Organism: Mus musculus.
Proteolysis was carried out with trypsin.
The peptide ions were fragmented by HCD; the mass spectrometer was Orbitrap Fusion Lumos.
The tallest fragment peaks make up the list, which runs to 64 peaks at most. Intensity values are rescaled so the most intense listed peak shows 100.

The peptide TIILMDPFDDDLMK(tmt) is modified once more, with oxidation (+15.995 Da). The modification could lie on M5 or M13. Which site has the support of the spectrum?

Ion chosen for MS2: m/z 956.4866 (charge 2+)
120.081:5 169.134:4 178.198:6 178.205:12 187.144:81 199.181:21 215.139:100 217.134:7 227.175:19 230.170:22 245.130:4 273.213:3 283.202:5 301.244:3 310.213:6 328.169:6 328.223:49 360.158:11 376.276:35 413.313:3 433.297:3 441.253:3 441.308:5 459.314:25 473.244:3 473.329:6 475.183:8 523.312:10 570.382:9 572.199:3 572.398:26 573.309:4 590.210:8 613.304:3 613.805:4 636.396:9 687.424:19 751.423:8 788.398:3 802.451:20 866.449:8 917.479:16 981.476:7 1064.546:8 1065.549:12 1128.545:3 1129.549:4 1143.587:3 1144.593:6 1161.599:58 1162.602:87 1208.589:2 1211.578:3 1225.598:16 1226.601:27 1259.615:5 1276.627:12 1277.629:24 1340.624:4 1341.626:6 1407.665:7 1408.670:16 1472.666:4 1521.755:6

It is on M13, making the peptide TIILMDPFDDDLM(ox)K(tmt). It is M13, and not M5, that fits y2 at 523.312, y3 at 636.396 and y8 at 1225.598.

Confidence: secure, 99%
Annotated peaks: 120.081 is F immonium, 187.144 is a2, 215.139 is b2, 230.170 is intact tag, 310.213 is b3-H2O, 328.223 is b3, 360.158 is LMD internal, 376.276 is y1, 413.313 is a4, 441.308 is b4, 459.314 is y2-CH4SO, 473.244 is ILMD internal, 475.183 is DPFD internal, 523.312 is y2, 572.398 is y3-CH4SO, 590.210 is PFDDD internal, 613.304 is y8++, 613.805 is y8++ iso1, 636.396 is y3, 687.424 is y4-CH4SO, 751.423 is y4, 802.451 is y5-CH4SO, 866.449 is y5, 917.479 is y6-CH4SO, 981.476 is y6, 1064.546 is y7-CH4SO, 1128.545 is y7, 1129.549 is y7 iso1, 1161.599 is y8-CH4SO, 1225.598 is y8, 1276.627 is y9-CH4SO, 1340.624 is y9, 1341.626 is y9 iso1, 1407.665 is y10-CH4SO